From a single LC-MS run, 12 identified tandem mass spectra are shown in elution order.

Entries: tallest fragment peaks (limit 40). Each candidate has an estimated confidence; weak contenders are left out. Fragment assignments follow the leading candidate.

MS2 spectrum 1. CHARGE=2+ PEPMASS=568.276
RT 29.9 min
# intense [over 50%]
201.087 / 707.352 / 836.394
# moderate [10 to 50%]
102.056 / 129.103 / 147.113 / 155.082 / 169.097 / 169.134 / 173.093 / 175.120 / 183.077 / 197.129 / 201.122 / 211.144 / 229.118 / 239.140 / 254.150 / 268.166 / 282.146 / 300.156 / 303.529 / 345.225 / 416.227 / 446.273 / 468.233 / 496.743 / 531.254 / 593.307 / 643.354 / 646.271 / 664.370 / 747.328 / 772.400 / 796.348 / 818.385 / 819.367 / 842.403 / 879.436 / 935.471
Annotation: y1 175.120; y3 345.225; y4 446.273; y5 593.307; y6 707.352; y7 836.394; y8 935.471; y8 2+ 468.233; b2 201.087; b3 300.156; y6-CH4SO 643.354; y7-CH4SO 772.400; y7-H2O 818.385; y7-NH3 819.367; b2-H2O 183.077; b3-H2O 282.146; a1 102.056; a2 173.093; int(VE-CO) 201.122; int(VE) 229.118
Peptide: EAVENM[+15.9949]TGLR
Posterior probability: 0.99
Matched intensity: 66%
Measured neutral mass: 1134.537 Da

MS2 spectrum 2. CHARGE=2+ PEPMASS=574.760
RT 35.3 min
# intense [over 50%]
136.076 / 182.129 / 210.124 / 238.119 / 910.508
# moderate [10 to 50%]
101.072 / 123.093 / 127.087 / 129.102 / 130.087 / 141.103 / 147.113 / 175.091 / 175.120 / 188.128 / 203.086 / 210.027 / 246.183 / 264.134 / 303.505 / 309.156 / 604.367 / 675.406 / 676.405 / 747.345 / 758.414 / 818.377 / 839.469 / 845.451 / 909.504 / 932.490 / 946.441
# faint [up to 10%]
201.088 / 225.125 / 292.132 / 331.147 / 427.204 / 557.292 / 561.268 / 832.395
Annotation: y1 175.120; y4 561.268; y5 747.345; y6 818.377; y7 946.441; b2 203.086; b3 331.147; a2 175.091; Q immonium 101.072
Peptide: AMQAWEEQR
Posterior probability: 0.90
Matched intensity: 13%
Measured neutral mass: 1147.505 Da

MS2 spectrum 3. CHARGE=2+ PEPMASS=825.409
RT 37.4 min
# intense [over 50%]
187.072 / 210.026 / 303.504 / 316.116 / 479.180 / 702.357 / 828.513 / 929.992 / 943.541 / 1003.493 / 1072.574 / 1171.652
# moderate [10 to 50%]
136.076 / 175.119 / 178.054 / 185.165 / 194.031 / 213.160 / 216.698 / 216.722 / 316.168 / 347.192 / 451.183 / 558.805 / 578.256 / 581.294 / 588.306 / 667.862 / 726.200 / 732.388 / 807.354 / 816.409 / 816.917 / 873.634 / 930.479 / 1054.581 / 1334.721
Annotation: y1 175.119; y7 828.513; y8 943.541; y9 1072.574; y10 1171.652; y11 1334.721; y11 2+ 667.862; y12 2+ 732.388; b2 187.072; b3 316.116; b4 479.180; b5 578.256; y9-H2O 1054.581; a4 451.183; precursor-H2O 2+ 816.409; precursor-NH3 2+ 816.917; Y immonium 136.076
Peptide: DAEYVEDNKQGLIR
Posterior probability: 0.99
Matched intensity: 51%
Measured neutral mass: 1648.803 Da

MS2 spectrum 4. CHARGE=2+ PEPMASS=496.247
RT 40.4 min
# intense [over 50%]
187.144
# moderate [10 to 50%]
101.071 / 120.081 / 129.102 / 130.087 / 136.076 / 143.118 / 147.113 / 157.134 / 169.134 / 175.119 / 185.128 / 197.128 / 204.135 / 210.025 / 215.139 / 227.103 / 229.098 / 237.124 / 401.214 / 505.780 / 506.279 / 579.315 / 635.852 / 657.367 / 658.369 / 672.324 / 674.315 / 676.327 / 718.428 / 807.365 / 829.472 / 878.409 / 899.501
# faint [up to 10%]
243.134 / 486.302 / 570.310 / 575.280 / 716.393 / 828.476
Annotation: y1 175.119; y5 575.280; y6 676.327; y7 807.365; y8 878.409; b2 185.128; a2 157.134
Peptide: IAMTLDDGR
Posterior probability: 0.99
Matched intensity: 15%
Measured neutral mass: 990.479 Da

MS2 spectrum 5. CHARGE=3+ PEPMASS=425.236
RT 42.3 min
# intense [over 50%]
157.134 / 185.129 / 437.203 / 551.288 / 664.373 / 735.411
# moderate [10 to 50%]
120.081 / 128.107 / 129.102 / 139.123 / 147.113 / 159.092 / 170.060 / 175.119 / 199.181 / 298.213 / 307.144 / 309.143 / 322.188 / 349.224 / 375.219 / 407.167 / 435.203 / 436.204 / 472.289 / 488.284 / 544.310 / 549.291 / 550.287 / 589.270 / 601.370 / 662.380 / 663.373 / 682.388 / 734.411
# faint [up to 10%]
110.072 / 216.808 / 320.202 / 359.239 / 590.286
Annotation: y1 175.119; y3 359.239; y4 488.284; y5 601.370; y10 2+ 544.310; b10 2+ 550.287; W immonium 159.092
Peptide: WSAAEKLELAR
Posterior probability: 0.90
Matched intensity: 12%
Measured neutral mass: 1272.686 Da

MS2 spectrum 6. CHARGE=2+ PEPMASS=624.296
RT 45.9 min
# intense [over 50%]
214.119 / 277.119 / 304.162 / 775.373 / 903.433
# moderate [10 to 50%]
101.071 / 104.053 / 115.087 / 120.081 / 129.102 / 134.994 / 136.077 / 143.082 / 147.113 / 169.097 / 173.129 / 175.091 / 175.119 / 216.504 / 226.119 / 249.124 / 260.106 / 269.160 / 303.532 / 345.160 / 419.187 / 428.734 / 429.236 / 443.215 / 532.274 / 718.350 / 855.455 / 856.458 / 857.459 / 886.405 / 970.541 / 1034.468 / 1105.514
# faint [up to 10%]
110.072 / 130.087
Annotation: y1 175.119; y2 304.162; y3 419.187; y4 532.274; y5 718.350; y6 775.373; y7 903.433; y8 1034.468; y9 1105.514; b2 143.082; b3 214.119; b4 345.160; y7-NH3 886.405; y7-H2O 2+ 443.215; a2 115.087; int(MQ) 260.106; Q immonium 101.071; M immonium 104.053
Peptide: AAAMQGWIDER
Posterior probability: 0.99
Matched intensity: 55%
Measured neutral mass: 1246.577 Da

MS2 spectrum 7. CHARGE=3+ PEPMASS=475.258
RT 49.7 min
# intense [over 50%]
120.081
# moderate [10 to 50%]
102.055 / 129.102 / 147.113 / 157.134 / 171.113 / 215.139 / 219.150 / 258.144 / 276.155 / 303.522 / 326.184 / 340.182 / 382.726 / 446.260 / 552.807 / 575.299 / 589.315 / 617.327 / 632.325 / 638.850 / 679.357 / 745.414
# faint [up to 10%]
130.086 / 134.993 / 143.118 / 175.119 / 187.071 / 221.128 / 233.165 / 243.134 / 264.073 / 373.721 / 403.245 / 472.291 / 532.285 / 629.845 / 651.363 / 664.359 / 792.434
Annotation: y1 147.113; y2 276.155; y4 446.260; y5 575.299; y6 632.325; y7 745.414; y10 2+ 589.315; y11 2+ 638.850; b3 403.245; b5 679.357; b5 2+ 340.182; b6 792.434; y1-H2O 129.102; y1-NH3 130.086; y2-H2O 258.144; y11-H2O 2+ 629.845; a2 219.150; a5 651.363; int(LG-CO) 143.118; int(LG) 171.113; int(GE) 187.071; int(EL-CO) 215.139; int(EL) 243.134; int(VRFE) 532.285; E immonium 102.055; F immonium 120.081
Peptide: FVRFELGEGLEK
Posterior probability: 0.99
Matched intensity: 78%
Measured neutral mass: 1422.752 Da

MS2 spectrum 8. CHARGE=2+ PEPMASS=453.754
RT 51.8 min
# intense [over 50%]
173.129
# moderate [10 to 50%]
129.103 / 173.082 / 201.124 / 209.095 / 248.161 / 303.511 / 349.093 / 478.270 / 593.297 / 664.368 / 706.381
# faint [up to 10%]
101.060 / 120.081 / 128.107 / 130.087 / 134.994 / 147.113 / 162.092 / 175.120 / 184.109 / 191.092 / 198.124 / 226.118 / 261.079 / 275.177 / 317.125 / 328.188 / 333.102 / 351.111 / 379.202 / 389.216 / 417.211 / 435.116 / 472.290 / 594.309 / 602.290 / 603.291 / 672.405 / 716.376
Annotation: y1 147.113; y2 248.161; y3 379.202; y4 478.270; y5 593.297; y6 706.381; b2 201.124; y1-H2O 129.103; y1-NH3 130.087; a2 173.129; int(LDV) 328.188
Peptide: SLLDVMTK
Posterior probability: 0.99
Matched intensity: 55%
Measured neutral mass: 905.493 Da

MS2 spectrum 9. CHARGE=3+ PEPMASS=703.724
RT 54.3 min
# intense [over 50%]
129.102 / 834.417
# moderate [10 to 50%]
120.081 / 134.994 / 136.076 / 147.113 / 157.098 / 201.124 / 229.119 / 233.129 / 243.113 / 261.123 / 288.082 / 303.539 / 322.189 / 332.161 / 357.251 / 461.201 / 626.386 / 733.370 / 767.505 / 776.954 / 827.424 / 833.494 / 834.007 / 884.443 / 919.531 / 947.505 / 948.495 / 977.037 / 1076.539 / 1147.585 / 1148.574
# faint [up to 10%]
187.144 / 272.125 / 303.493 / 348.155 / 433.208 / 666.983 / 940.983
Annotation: y1 147.113; y3 357.251; y7 767.505; y11 2+ 626.386; y14 2+ 776.954; y15 2+ 833.494; y17 2+ 919.531; y18 2+ 977.037; b2 157.098; b3 272.125; a2 129.102; int(DGD) 288.082
Peptide: GVDGDLGIMPHHIPLVTPLK
Posterior probability: 0.90
Matched intensity: 33%
Measured neutral mass: 2108.150 Da

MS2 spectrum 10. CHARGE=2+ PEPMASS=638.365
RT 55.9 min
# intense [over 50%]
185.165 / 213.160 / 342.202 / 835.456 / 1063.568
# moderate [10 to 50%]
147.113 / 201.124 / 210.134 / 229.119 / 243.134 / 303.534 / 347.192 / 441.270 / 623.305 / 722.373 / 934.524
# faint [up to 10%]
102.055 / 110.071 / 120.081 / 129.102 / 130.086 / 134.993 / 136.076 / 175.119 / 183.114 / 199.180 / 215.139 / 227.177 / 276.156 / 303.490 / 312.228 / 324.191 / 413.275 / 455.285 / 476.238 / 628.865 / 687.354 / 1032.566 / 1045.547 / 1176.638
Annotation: y1 147.113; y2 276.156; y3 347.192; y4 476.238; y5 623.305; y6 722.373; y7 835.456; y8 934.524; y9 1063.568; b2 213.160; b3 342.202; b4 441.270; y1-H2O 129.102; y1-NH3 130.086; y9-H2O 1045.547; b3-H2O 324.191; a2 185.165; a4 413.275; int(EV-CO) 201.124; int(LE-CO) 215.139; int(EV) 229.119; int(LE) 243.134; int(VIV) 312.228; int(LEVI) 455.285; E immonium 102.055; F immonium 120.081
Peptide: VLEVIVFEAEK
Posterior probability: 0.99
Matched intensity: 86%
Measured neutral mass: 1274.715 Da

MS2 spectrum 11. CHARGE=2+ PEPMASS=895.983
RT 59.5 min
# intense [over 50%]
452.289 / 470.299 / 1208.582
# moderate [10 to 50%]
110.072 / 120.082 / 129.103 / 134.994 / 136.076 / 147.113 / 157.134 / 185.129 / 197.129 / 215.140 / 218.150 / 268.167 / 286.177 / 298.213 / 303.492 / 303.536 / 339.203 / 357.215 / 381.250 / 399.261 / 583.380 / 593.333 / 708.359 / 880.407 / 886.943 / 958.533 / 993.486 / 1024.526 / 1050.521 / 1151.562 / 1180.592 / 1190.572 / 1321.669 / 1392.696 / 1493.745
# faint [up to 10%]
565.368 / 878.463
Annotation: y1 147.113; y2 218.150; y5 593.333; y6 708.359; y8 880.407; y9 993.486; y10 1050.521; y11 1151.562; y12 1208.582; y13 1321.669; y14 1392.696; y15 1493.745; b2 185.129; b3 298.213; b4 399.261; b5 470.299; b6 583.380; y1-H2O 129.103; y12-H2O 1190.572; b4-H2O 381.250; b5-H2O 452.289; b6-H2O 565.368; a2 157.134; int(IT-H2O) 197.129; int(IT) 215.140; int(ITA-H2O) 268.167; int(ITA) 286.177; F immonium 120.082
Peptide: AIITALGTGIGDDFDIAK
Posterior probability: 0.99
Matched intensity: 78%
Measured neutral mass: 1789.951 Da

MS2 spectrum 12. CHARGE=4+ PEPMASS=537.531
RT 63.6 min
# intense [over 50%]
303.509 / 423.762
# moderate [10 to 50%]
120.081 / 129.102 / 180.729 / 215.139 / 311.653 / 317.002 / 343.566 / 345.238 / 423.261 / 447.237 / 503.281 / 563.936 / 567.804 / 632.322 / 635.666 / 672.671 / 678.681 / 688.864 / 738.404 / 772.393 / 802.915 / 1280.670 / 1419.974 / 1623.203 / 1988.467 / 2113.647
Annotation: y8 2+ 503.281; y9 2+ 567.804; y10 2+ 632.322; y11 2+ 688.864; y12 2+ 738.404; y13 2+ 802.915; y16 3+ 635.666; y17 3+ 678.681; a2 215.139; F immonium 120.081
Peptide: IEDGKEVIEELFDRIEGR
Posterior probability: 0.90
Matched intensity: 36%
Measured neutral mass: 2146.095 Da

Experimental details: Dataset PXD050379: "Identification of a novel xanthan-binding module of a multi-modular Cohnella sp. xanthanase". The sample was taken from Cohnella sp. Sample conditions: strain: 56 VKM B-36720; genome: JAZDQE000000000; material: culture supernatant (secretome); extract: in-gel tryptic digest. Digestion: trypsin. The mass spectrometer used was Q Exactive HF, with HCD as the fragmentation method.